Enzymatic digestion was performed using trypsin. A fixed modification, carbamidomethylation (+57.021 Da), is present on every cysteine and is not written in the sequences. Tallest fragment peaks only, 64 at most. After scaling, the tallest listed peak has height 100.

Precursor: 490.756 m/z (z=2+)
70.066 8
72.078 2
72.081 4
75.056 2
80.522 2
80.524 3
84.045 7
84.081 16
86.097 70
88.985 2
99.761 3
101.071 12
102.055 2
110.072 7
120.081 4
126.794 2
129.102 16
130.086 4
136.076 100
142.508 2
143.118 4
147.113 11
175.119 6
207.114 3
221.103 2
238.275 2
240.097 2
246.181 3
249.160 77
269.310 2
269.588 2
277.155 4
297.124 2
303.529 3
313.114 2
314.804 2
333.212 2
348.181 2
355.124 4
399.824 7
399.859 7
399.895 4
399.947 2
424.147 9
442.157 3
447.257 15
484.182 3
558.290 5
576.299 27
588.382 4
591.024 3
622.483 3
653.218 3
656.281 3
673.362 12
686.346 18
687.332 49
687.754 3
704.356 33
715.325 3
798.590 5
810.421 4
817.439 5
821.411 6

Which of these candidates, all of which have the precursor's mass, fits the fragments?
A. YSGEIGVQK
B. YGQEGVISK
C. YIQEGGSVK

Candidate C. The counts of b and y ions that match are 2 for A, 2 for B and 8 for C.

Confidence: 99%
Marked peaks: [(136.08, "Imm-Y"), (249.16, "a2"), (86.10, "Imm-L/I"), (687.33, "y7-NH3"), (704.36, "y7"), (576.30, "y6"), (686.35, "y7-H2O"), (129.10, "y1-H2O"), (84.08, "Imm-K-NH3"), (447.26, "y5"), (101.07, "Imm-Q"), (147.11, "y1"), (84.05, "Imm-E-H2O"), (558.29, "y6-H2O"), (817.44, "y8"), (277.16, "b2"), (130.09, "y1-NH3"), (72.08, "Imm-V"), (246.18, "y2"), (333.21, "y3"), (102.06, "Imm-E")]